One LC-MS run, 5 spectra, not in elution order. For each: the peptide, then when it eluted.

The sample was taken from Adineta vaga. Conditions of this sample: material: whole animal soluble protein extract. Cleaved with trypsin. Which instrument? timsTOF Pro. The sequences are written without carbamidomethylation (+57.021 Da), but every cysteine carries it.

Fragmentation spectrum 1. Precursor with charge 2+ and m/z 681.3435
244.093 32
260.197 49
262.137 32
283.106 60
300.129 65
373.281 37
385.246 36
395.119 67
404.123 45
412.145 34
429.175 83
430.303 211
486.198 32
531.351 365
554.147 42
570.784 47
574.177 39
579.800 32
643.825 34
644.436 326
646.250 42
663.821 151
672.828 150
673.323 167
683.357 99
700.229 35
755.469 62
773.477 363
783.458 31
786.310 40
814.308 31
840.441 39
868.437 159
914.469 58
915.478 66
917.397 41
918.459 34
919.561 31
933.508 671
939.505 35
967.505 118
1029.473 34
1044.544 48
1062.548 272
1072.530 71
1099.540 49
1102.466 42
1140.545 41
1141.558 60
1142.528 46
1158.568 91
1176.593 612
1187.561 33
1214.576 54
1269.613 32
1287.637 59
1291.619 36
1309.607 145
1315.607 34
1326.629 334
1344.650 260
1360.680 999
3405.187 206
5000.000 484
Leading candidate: GQNECELTGLIK 0.99
Explained peaks: 244.093 (internal NE) | 260.197 (y2) | 283.106 (b3-NH3) | 300.129 (b3) | 373.281 (y3) | 385.246 (internal LTGL) | 404.123 (internal NEC) | 412.145 (b4-NH3) | 429.175 (b4) | 430.303 (y4) | 531.351 (y5) | 579.800 (y10-H2O^2+) | 643.825 (y11-H2O^2+) | 644.436 (y6) | 672.828 (parent-NH3^2+) | 700.229 (b6-H2O) | 755.469 (y7-H2O) | 773.477 (y7) | 814.308 (b7-NH3) | 933.508 (y8) | 1044.544 (y9-H2O) | 1062.548 (y9) | 1176.593 (y10)
Eluted at 45.5 min

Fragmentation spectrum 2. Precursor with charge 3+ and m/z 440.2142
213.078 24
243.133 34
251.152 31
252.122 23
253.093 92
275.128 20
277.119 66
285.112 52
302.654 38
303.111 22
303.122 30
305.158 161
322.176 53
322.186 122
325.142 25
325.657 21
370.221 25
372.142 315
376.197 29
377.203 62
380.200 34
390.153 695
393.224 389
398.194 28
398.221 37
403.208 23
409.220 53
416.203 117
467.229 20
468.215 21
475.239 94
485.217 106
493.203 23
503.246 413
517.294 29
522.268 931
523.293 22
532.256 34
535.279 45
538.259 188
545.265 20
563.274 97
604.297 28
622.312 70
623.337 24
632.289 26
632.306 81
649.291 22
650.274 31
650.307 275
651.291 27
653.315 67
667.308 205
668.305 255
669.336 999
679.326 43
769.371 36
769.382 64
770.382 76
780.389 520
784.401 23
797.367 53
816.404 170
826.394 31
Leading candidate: DHHLFFEAFR 0.99
Explained peaks: 251.152 (internal HL) | 252.122 (b4^2+) | 253.093 (b2) | 275.128 (internal HH) | 277.119 (internal FE) | 305.158 (y2-NH3) | 322.186 (y2) | 325.657 (b5^2+) | 372.142 (b3-H2O) | 376.197 (y3-NH3) | 390.153 (b3) | 393.224 (y3) | 398.221 (internal HLF) | 522.268 (y4) | 535.279 (internal HHLF) | 622.312 (a5) | 632.289 (b5-H2O) | 650.307 (b5) | 669.336 (y5) | 769.382 (a6) | 797.367 (b6) | 816.404 (y6)
Eluted at 50.2 min

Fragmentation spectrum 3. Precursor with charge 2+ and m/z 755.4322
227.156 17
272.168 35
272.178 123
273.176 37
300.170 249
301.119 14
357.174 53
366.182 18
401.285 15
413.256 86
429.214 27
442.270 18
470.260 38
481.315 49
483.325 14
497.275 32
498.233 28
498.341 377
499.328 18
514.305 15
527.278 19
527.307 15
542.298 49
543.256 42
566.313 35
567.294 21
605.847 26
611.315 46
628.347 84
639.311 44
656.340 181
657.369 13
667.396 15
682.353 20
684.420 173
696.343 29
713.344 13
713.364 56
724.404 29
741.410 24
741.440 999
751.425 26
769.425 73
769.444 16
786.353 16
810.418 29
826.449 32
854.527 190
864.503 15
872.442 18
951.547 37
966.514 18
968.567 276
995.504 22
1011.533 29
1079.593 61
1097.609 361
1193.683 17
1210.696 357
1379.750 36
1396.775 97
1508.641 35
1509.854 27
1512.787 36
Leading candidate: LWLENIGWPLLR 0.99
Explained peaks: 272.178 (a2) | 300.170 (b2) | 357.174 (internal LEN) | 401.285 (y3) | 413.256 (b3) | 429.214 (internal WLE) | 470.260 (internal LENI) | 481.315 (y4-NH3) | 498.341 (y4) | 514.305 (a4) | 542.298 (b4) | 543.256 (internal WLEN) | 605.847 (y10^2+) | 628.347 (a5) | 639.311 (b5-NH3) | 656.340 (b5) | 667.396 (y5-NH3) | 684.420 (y5) | 741.440 (y6) | 769.425 (b6) | 826.449 (b7) | 854.527 (y7) | 951.547 (y8-NH3) | 968.567 (y8) | 995.504 (b8-NH3) | 1079.593 (y9-H2O) | 1097.609 (y9) | 1210.696 (y10) | 1379.750 (y11-NH3) | 1396.775 (y11) | 1509.854 (parent)
Eluted at 95.2 min

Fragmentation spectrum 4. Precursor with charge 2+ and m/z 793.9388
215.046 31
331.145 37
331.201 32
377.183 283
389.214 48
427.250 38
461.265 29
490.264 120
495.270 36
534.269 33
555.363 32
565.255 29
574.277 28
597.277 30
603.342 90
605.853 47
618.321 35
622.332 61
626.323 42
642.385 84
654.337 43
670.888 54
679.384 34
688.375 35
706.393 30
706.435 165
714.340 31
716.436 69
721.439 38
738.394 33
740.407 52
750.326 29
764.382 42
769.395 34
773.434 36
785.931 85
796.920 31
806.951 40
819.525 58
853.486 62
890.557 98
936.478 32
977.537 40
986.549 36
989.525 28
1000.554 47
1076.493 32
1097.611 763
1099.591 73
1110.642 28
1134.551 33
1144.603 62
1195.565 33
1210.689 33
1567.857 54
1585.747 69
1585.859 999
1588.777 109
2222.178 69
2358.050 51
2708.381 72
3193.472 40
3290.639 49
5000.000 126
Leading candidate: TFQIPFHLILSDR 0.98
Explained peaks: 377.183 (b3) | 427.250 (y7^2+) | 490.264 (b4) | 495.270 (internal IPFH) | 603.342 (y5) | 605.853 (b10^2+) | 716.436 (y6) | 721.439 (internal PFHLIL) | 853.486 (y7) | 1000.554 (y8) | 1097.611 (b9) | 1210.689 (b10)
Eluted at 80.6 min

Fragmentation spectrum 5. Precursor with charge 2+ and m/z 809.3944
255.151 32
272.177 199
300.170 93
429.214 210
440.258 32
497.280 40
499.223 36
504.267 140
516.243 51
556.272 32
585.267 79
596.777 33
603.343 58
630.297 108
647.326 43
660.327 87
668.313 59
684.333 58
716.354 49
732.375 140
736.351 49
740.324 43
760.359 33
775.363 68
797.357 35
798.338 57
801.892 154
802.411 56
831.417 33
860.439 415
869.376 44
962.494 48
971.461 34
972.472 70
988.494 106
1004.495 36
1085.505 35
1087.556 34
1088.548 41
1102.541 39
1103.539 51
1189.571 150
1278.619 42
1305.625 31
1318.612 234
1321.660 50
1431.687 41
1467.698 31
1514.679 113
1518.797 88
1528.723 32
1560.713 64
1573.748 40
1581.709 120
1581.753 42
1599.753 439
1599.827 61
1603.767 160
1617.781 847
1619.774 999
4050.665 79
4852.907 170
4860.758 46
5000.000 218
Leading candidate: WLESNQGAEVDELK 0.99
Explained peaks: 272.177 (a2) | 300.170 (b2) | 429.214 (b3) | 504.267 (y4) | 516.243 (b4) | 603.343 (y5) | 630.297 (b5) | 716.354 (y13^2+) | 732.375 (y6) | 797.357 (b7-H2O) | 798.338 (b7-NH3) | 860.439 (y8) | 869.376 (b8-NH3) | 971.461 (y9-NH3) | 988.494 (y9) | 1085.505 (y10-NH3) | 1102.541 (y10) | 1103.539 (y10 isotope) | 1189.571 (y11) | 1318.612 (y12) | 1431.687 (y13) | 1617.781 (parent)
Eluted at 48.2 min